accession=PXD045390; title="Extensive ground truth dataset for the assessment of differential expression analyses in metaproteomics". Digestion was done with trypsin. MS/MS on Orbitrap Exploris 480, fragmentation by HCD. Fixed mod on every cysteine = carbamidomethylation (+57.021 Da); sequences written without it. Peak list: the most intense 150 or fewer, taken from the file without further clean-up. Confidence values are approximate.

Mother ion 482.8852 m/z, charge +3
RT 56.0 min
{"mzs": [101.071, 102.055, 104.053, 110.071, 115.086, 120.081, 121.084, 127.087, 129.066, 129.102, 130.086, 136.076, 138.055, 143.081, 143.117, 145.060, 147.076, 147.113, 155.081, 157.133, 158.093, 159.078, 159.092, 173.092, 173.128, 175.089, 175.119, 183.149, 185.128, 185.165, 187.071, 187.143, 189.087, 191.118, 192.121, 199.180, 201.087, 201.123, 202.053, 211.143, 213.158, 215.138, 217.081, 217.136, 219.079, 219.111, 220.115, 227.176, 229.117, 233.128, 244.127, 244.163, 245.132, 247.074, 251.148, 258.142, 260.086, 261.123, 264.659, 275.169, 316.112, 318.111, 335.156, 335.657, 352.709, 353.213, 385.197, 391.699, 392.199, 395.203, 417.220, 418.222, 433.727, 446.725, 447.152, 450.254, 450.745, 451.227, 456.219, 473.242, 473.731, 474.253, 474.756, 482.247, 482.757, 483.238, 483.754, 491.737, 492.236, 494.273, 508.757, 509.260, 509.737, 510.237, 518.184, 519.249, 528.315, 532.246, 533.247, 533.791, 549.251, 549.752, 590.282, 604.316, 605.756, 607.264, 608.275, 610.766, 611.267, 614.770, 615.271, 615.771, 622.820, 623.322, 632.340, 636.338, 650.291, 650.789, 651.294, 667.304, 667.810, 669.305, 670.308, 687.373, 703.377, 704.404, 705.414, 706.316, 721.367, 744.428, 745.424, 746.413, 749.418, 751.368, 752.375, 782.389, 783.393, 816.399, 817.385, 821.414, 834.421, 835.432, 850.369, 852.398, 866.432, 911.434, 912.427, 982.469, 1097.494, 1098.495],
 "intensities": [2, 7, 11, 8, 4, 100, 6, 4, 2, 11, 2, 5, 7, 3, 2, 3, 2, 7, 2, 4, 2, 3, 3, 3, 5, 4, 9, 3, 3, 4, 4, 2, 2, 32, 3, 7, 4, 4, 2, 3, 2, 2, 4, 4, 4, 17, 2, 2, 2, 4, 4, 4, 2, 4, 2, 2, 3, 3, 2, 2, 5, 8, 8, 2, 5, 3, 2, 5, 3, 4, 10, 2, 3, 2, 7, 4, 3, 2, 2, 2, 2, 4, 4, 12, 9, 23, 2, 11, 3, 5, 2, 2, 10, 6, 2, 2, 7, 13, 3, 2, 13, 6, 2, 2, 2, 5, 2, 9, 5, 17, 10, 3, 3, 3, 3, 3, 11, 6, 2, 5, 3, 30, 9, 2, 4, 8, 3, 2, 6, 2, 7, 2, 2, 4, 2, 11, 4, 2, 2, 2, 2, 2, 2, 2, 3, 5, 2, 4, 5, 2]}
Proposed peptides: {"FAMDAEIHDGNAR": 0.99}
Mods: none | Chemical formula: C60H91N19O21S | Calculated mass: 1445.6358 Da | Precursor error: -1.4 ppm | Explained intensity: 55% | Cleavages seen: 10 of 12 | Neutral mass: 1445.634 Da | Order taken from the database: G10-A12
Annotated peaks:
y1: 175.119
y4: 417.220
y5: 532.246
y6: 669.305
y6 2+: 335.156
y7: 782.389
y7 2+: 391.699
y8: 911.434
y8 2+: 456.219
y9: 982.469
y9 2+: 491.737
y10: 1097.494
y10 2+: 549.251
y11 2+: 614.770
y12 2+: 650.291
b2: 219.111
y1-NH3: 158.093
a2: 191.118
int. DA-CO: 159.078
int. AE-CO: 173.092
int. DA: 187.071
int. AE: 201.087
int. MD-CO: 219.079
int. MD: 247.074
int. IH: 251.148
int. DAE: 316.112
int. AMD: 318.111
int. MDAE: 447.152
int. AEIH: 451.227
imm. E: 102.055
imm. M: 104.053
imm. H: 110.071
imm. F: 120.081
imm. F 13C: 121.084
a2 13C: 192.121
b2 13C: 220.115
y6 2+ 13C: 335.657
y7 2+ 13C: 392.199
y4 13C: 418.222
y9 2+ 13C: 492.236
y5 13C: 533.247
y10 2+ 13C: 549.752
y11 2+ 13C: 615.271
y11 2+ 13C2: 615.771
y12 2+ 13C: 650.789
y12 2+ 13C2: 651.294
y6 13C: 670.308
y7 13C: 783.393
y10 13C: 1098.495